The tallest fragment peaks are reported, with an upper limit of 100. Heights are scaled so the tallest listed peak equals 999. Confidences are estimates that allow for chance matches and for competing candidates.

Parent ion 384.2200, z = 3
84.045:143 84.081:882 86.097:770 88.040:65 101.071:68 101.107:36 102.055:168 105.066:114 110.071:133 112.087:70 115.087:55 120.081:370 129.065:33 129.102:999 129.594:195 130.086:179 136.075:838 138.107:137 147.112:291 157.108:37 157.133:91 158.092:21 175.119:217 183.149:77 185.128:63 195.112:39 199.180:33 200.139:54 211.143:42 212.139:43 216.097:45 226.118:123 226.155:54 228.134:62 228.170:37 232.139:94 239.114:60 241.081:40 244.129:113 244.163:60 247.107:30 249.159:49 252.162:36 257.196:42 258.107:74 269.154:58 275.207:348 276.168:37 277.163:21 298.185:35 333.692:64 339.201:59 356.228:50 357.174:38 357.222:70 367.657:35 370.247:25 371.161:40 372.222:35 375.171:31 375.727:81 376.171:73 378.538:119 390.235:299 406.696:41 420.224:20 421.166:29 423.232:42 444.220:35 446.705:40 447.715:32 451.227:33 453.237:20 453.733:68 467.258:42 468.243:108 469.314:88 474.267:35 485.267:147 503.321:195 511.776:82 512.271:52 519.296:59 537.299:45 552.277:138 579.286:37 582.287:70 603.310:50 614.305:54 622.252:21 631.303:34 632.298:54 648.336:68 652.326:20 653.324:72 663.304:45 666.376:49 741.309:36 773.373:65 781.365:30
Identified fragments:
* 147.112 = y(1)
* 275.207 = y(2)
* 138.107 = y(2)++
* 390.235 = y(3)
* 503.321 = y(4)
* 252.162 = y(4)++
* 666.376 = y(5)
* 333.692 = y(5)++
* 511.776 = y(8)++
* 228.170 = b(2)
* 356.228 = b(3)
* 485.267 = b(4)
* 648.336 = b(5)
* 129.102 = y(1)-H2O
* 130.086 = y(1)-NH3
* 257.196 = y(2)-H2O
* 129.594 = y(2)-NH3++
* 372.222 = y(3)-H2O
* 453.237 = y(7)-H2O++
* 453.733 = y(7)-NH3++
* 211.143 = b(2)-NH3
* 339.201 = b(3)-NH3
* 467.258 = b(4)-H2O
* 468.243 = b(4)-NH3
* 631.303 = b(5)-NH3
* 101.107 = a(1)
* 378.538 = prec-NH3+++
* 200.139 = int(VQ-CO)
* 228.134 = int(VQ)
* 244.129 = int(DK)
* 258.107 = int(QE)
* 357.174 = int(VQE)
* 84.045 = immonium E-H2O
* 84.081 = immonium K-NH3
* 86.097 = immonium L/I
* 88.040 = immonium D
* 101.071 = immonium Q
* 102.055 = immonium E
* 136.075 = immonium Y
Leading candidate: KVQEYLDKK, 99%
Modifications: none
Monoisotopic mass: 1149.6394 Da
Matched intensity: 66%
Neutral mass: 1149.638 Da
Order not shown by the fragments: none

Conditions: Biological source: Nasonia vitripennis. The protease here was trypsin. MS used: Q Exactive HF.